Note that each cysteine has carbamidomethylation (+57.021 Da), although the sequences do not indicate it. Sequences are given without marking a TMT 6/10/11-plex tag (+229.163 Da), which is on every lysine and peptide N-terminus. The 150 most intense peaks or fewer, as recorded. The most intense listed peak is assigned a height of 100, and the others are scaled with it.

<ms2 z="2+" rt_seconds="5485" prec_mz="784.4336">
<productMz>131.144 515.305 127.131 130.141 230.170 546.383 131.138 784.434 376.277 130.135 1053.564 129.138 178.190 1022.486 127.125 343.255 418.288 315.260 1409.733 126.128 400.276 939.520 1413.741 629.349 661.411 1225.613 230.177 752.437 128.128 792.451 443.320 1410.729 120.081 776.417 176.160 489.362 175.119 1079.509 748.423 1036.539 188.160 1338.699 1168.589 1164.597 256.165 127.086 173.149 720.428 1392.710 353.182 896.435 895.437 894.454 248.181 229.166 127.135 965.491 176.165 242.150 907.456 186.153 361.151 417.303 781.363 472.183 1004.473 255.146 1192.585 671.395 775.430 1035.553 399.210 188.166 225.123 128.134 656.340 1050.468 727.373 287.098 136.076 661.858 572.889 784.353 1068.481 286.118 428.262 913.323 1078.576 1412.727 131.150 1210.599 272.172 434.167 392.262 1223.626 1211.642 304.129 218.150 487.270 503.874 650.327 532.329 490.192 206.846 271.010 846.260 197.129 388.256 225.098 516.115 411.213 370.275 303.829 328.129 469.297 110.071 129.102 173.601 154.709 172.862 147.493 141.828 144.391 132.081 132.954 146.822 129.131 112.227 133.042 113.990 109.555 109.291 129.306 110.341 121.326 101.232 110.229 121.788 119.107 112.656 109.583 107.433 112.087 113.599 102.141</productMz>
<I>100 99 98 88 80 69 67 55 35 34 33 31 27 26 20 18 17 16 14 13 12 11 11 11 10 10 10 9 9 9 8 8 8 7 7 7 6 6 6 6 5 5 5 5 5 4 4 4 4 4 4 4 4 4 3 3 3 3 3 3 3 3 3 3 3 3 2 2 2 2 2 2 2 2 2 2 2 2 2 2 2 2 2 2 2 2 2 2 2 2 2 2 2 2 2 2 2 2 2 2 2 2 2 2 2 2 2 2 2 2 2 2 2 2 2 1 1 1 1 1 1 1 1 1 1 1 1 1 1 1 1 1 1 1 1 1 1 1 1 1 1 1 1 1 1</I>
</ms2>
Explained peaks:
mz,ion
376.277,y1+
489.362,y2+
546.383,y3+
661.411,y4+
792.451,y5+
939.520,y6+
1053.564,y7+
1168.589,y8+
1225.613,y9+
343.255,b1+
400.276,b2+
515.305,b3+
629.349,b4+
776.417,b5+
907.456,b6+
1022.486,b7+
1079.509,b8+
1192.585,b9+
1035.553,y7-H2O+
1036.539,y7-NH3+
1004.473,b7-H2O+
315.260,a1+
748.423,a5+
1164.597,a9+
775.430,prec-H2O++
784.434,prec++
287.098,int. GN(deam)N
434.167,int. GN(deam)NF
120.081,imm. F
230.170,tag ion
126.128,reporter ion
127.125,reporter ion
127.131,reporter ion
127.135,reporter ion
128.128,reporter ion
128.134,reporter ion
129.131,reporter ion
129.138,reporter ion
130.135,reporter ion
130.141,reporter ion
131.138,reporter ion
131.144,reporter ion
131.150,reporter ion
Likeliest peptide: IGN(deam)NFMDGLK
Match confidence: confident
Modifications: deamidation on N3; Formula: C64[13C]8H116N14[15N]2O20S; Error: +2.9 ppm; Intensity explained: 77%; Cleavages seen: 9 of 9; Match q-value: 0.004; From protein: Calponin-1 (CNN1, P51911); Residues: 46-55; Protein's organism: Homo sapiens; Observed mass: 1566.853 Da; Order not fixed by the main ion series: none

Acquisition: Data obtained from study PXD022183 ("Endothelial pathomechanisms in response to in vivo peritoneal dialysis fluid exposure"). In terms of species, the sample is from Homo sapiens. Protease: trypsin. These are HCD spectra acquired on Q Exactive.